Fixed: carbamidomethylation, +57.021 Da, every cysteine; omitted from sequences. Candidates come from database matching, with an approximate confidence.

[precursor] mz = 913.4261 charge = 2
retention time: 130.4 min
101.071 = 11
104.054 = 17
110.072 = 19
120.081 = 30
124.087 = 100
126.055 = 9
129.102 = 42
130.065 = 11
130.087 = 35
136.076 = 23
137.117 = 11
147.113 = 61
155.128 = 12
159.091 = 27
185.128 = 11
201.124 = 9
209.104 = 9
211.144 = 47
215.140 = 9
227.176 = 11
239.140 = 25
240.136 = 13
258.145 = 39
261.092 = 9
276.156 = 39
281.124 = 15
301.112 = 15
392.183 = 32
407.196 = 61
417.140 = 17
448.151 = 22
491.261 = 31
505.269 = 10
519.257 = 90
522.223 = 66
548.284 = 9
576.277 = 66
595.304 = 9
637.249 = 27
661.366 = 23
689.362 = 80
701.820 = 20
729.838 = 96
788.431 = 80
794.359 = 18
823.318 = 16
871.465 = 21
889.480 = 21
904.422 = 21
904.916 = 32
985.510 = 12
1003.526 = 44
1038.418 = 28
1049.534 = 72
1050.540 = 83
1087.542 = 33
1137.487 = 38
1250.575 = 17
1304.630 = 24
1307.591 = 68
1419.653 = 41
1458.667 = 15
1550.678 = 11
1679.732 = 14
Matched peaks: 147.113 y(1) | 276.156 y(2) | 407.196 y(3) | 522.223 y(4) | 637.249 y(5) | 1038.418 y(8) | 1137.487 y(9) | 1250.575 y(10) | 1307.591 y(11) | 519.257 b(4) | 576.277 b(5) | 689.362 b(6) | 788.431 b(7) | 889.480 b(8) | 1003.526 b(9) | 595.304 b(10) 2+ | 1304.630 b(11) | 1419.653 b(12) | 1679.732 b(14) | 129.102 y(1)-H2O | 130.087 y(1)-NH3 | 258.145 y(2)-H2O | 871.465 b(8)-H2O | 985.510 b(9)-H2O | 701.820 b(12)-NH3 2+ | 491.261 a(4) | 548.284 a(5) | 661.366 a(6) | 904.422 precursor-H2O 2+ | 904.916 precursor-NH3 2+ | 201.124 int VT | 261.092 int ME | 417.140 int WDD | 104.054 imm M | 110.072 imm H | 159.091 imm W
Possible peptides:
* [Acetyl]-PIEHGIVTNWDDMEK 0.99
PTMs: acetylation on the N-terminus
Elemental formula: C80H120N20O27S
Calculated monoisotopic mass: 1824.8352 Da
Intensity explained: 62%
Cleavages seen: 11 of 14
Observed mass: 1824.838 Da
Order taken from the database: P1-H4

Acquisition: The sample derives from Homo sapiens. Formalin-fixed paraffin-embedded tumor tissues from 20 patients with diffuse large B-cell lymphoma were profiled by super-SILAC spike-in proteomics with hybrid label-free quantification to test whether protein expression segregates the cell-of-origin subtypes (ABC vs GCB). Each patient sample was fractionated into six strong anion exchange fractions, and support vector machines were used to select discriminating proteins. Recorded for this sample: material: formalin-fixed paraffin-embedded tumor tissue; clinical group: diffuse large B-cell lymphoma; mixed: patient tumor and super-SILAC cell line standard; extract: tryptic peptides, strong anion exchange fractionation. Fragmentation by HCD.